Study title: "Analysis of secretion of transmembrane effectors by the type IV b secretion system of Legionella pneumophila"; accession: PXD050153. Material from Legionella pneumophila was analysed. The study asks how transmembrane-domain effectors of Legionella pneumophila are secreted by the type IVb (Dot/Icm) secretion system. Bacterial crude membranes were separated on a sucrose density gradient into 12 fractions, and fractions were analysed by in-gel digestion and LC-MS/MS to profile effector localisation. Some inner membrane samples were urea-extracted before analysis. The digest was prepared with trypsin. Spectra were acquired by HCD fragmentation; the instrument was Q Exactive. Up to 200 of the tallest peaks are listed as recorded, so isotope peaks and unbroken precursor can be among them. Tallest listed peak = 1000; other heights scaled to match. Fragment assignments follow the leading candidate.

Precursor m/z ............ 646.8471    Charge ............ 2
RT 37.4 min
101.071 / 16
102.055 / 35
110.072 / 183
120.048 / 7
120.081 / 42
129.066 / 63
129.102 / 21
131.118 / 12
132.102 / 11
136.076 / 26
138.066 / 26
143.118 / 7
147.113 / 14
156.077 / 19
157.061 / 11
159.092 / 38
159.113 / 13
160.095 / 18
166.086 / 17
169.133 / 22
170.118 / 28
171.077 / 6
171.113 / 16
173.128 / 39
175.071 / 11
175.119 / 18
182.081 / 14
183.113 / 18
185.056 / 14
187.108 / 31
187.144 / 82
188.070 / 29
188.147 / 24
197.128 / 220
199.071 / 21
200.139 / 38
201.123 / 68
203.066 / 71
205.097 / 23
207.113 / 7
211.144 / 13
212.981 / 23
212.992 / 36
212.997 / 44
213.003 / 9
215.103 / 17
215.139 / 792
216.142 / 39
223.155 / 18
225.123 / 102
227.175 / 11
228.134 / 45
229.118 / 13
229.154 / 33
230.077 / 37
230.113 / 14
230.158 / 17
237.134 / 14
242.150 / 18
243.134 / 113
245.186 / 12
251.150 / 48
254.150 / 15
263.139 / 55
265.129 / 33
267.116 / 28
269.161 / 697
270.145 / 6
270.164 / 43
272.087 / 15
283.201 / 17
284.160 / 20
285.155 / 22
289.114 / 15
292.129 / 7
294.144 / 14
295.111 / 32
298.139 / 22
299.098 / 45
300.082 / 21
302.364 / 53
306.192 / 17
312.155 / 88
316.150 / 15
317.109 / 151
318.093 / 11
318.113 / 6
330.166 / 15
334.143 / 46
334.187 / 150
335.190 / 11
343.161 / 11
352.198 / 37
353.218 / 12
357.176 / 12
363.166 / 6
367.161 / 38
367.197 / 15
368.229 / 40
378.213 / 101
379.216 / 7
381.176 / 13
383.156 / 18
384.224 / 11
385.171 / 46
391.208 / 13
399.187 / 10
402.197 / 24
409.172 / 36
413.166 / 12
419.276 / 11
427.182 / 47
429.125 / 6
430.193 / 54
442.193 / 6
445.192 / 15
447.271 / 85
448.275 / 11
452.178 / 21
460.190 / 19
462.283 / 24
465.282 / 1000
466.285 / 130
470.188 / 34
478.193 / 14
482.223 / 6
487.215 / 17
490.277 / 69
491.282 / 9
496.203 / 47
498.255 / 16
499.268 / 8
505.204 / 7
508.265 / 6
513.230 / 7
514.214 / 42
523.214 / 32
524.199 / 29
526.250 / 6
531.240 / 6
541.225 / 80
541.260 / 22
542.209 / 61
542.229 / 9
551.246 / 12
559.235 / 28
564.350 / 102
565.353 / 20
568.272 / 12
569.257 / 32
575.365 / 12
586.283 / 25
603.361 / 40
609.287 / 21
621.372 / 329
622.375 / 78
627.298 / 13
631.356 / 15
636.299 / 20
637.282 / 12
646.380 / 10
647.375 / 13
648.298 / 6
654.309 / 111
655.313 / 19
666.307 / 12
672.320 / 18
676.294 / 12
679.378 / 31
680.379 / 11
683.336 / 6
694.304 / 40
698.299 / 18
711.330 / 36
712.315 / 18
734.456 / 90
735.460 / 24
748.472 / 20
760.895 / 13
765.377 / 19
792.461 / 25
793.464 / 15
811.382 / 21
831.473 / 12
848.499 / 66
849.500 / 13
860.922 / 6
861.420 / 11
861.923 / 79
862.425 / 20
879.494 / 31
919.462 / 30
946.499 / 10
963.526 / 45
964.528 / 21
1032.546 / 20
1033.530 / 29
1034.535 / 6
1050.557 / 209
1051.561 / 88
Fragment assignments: 132.102: y1, 269.161: y2, 368.229: y3, 465.282: y4, 564.350: y5, 621.372: y6, 734.456: y7, 848.499: y8, 963.526: y9, 1050.557: y10, 243.134: b2, 330.166: b3, 445.192: b4, 559.235: b5, 672.320: b6, 251.150: y2-H2O, 447.271: y4-H2O, 831.473: y8-NH3, 946.499: y9-NH3, 1032.546: y10-H2O, 1033.530: y10-NH3, 225.123: b2-H2O, 312.155: b3-H2O, 427.182: b4-H2O, 541.225: b5-H2O, 542.209: b5-NH3, 654.309: b6-H2O, 711.330: b7-H2O, 712.315: b7-NH3, 811.382: b8-NH3, 102.055: a1, 215.139: a2, 531.240: a5, 143.118: int(LG-CO), 169.133: int(VP-CO), 171.113: int(LG), 173.128: int(IS-CO), 175.071: int(SD-CO), 183.113: int(IS-H2O), 185.056: int(SD-H2O), 197.128: int(VP), 200.139: int(NL-CO), 201.123: int(IS), 203.066: int(SD), 228.134: int(NL), 230.077: int(DN), 237.134: int(VH), 254.150: int(GVP), 285.155: int(NLG), 298.139: int(ISD-H2O), 299.098: int(SDN-H2O), 316.150: int(ISD), 317.109: int(SDN), 334.187: int(PVH), 343.161: int(DNL), 353.218: int(GVPV), 384.224: int(NLGV), 430.193: int(ISDN), 110.072: imm. H, 216.142: a2 M+1, 270.164: y2 M+1, 318.113: int(SDN) M+1, 335.190: int(PVH) M+1, 448.275: y4-H2O M+1, 466.285: y4 M+1, 542.229: b5-H2O M+1, 565.353: y5 M+1, 622.375: y6 M+1, 655.313: b6-H2O M+1, 735.460: y7 M+1, 849.500: y8 M+1, 964.528: y9 M+1, 1034.535: y10-NH3 M+1, 1051.561: y10 M+1
Interpretation: EISDNLGVPVHL [99%]
PTMs: none
Molecular formula: C57H93N15O19
Theoretical neutral mass: 1291.6772 Da
Error: +1.9 ppm
Matched intensity: 69%
Protein match: Small ribosomal subunit protein uS3 (rpsC, Q5ZYN7)
Location: 89-100
Taxon: Legionella pneumophila